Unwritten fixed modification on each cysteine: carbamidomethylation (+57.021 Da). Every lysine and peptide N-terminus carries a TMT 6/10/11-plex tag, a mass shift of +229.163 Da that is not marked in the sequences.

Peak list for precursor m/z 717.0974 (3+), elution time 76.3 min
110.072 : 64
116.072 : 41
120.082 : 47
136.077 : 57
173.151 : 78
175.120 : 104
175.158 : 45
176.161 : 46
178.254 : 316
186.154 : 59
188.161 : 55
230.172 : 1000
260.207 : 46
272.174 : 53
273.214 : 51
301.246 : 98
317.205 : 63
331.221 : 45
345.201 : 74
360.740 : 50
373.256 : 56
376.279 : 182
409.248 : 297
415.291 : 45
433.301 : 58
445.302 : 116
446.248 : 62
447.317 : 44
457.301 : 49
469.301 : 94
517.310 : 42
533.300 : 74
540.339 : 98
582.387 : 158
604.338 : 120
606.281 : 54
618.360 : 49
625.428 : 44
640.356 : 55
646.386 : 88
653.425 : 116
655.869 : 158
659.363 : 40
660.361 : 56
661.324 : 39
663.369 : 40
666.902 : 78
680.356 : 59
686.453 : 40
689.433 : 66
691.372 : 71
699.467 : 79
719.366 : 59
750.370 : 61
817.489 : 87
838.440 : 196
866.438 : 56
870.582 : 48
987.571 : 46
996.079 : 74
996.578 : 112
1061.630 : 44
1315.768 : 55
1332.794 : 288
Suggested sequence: DKN[Deamidated]GYLEALGKPR, confident, 99%
Molecular formula: C88[13C]12H164N21[15N]3O27
Precursor mass error: +8.9 ppm
Bonds covered: 6 of 12
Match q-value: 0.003
Protein: Band 7 protein (Dhaf_3314, B8G2I2)
Residues: 190-202
Annotation:
175.120	y1
272.174	y2
686.453	y4
870.582	y6
1332.794	y10
666.902	y10^2
345.201	b1
817.489	b3
409.248	b3^2
640.356	b7^2
1315.768	y10-17
317.205	a1
625.428	LGKP internal
136.077	immonium Y
230.172	tag ion

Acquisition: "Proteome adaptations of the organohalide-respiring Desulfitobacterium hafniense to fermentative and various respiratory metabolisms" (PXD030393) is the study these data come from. Sampled organism(s): Desulfitobacterium hafniense DCB-2. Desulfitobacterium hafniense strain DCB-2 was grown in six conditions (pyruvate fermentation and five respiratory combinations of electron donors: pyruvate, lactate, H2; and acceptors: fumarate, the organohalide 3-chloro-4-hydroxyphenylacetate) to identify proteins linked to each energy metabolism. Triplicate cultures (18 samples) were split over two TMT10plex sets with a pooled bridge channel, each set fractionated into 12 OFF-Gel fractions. Sample details: strain: DCB-2; material: cells; extract: OFF-Gel peptide fraction; fraction: 07. Cleavage enzyme: trypsin. MS instrument: Orbitrap Fusion Lumos | fragmentation: HCD.